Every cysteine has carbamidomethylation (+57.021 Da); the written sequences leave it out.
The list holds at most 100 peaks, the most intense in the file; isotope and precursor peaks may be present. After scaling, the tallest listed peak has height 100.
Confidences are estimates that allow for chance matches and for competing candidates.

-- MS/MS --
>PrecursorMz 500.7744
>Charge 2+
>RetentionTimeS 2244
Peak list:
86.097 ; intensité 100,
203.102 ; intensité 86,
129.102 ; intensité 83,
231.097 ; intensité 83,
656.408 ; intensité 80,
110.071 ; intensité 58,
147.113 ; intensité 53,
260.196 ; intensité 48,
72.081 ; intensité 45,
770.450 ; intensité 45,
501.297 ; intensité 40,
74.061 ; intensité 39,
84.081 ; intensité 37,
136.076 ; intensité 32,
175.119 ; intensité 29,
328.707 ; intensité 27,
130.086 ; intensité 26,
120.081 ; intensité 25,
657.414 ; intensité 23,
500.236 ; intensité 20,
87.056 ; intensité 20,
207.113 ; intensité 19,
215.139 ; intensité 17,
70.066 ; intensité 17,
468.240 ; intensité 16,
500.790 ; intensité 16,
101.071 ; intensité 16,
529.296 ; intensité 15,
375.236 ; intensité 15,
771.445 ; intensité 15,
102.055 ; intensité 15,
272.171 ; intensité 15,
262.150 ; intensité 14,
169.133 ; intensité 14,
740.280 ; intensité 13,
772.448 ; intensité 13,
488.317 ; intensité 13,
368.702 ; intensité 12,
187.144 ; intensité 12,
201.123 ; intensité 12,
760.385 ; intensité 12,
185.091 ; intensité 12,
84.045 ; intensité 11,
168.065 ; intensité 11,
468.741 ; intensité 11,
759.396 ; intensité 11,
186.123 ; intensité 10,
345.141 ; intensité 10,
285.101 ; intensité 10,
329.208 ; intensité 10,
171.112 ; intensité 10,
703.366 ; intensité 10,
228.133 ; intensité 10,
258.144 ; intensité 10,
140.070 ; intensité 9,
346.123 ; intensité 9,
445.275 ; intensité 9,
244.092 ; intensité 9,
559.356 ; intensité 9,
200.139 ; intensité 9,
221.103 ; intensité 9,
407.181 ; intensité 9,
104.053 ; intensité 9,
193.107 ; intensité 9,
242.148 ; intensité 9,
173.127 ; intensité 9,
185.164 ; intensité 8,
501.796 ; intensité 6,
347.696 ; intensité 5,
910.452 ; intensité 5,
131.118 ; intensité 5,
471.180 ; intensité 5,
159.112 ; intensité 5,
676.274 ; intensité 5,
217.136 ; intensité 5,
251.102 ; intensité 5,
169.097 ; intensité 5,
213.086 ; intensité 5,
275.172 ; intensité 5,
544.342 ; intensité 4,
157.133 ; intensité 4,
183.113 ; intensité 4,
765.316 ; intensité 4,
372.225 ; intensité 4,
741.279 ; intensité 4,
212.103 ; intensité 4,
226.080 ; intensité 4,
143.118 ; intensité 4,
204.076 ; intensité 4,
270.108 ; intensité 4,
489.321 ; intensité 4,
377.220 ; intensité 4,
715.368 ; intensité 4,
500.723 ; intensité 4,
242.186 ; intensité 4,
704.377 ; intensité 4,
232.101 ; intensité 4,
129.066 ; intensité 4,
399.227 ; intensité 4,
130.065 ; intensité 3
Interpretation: TENPALISR (0.99)
PTMs: none
Formula: C42H73N13O15
Theoretical neutral mass: 999.5349 Da
Precursor error: -0.7 ppm
Matched intensity: 39%
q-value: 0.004
Source protein: Carboxypeptidase B (CPB1, P15086)
Location: 134-142
Measured neutral mass: 999.534 Da
Marked peaks: y1 at 175.119, y2 at 262.150, y3 at 375.236, y4 at 488.317, y5 at 559.356, y6 at 656.408, y6^2 at 328.707, y7 at 770.450, b2 at 231.097, b3 at 345.141, y7-17^2 at 377.220, b2-18 at 213.086, a1 at 74.061, a2 at 203.102, P immonium at 70.066, E-18 immonium at 84.045, L/I immonium at 86.097, N immonium at 87.056, E immonium at 102.055, b2 13C at 232.101, y6^2 13C at 329.208, y4 13C at 489.321, y6 13C at 657.414

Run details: Digestion: trypsin.